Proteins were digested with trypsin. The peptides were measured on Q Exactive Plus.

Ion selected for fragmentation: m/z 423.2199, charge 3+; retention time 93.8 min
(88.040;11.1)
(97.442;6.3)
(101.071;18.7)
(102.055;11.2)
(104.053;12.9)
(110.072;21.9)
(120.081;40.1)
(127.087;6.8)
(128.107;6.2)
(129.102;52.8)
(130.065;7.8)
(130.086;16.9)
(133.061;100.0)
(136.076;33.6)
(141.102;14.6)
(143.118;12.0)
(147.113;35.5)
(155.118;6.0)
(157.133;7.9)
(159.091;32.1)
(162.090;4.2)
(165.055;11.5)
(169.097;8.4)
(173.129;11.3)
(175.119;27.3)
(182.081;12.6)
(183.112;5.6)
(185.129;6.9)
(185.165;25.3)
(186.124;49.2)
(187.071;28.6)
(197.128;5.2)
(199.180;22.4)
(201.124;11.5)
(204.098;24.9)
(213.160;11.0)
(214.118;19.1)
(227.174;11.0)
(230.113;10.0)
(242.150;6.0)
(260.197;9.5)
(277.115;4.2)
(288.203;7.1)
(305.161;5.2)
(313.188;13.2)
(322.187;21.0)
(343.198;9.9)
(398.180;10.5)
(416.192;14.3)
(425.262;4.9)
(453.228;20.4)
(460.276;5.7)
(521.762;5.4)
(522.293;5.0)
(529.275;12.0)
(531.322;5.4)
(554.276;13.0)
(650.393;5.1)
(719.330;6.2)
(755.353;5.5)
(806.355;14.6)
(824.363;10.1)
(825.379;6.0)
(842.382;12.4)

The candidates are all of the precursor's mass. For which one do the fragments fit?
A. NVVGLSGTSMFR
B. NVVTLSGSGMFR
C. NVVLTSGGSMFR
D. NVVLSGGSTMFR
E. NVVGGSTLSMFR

NVVLSGGSTMFR, labeled D. Matches among the b and y ions: 5 for A, 5 for B, 6 for C, 8 for D and 5 for E.

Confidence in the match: 0.99
Annotated peaks: 175.119 = y1, 322.187 = y2, 453.228 = y3, 554.276 = y4, 755.353 = y7, 842.382 = y8, 214.118 = b2, 313.188 = b3, 305.161 = y2-NH3, 186.124 = a2, 104.053 = imm M, 120.081 = imm F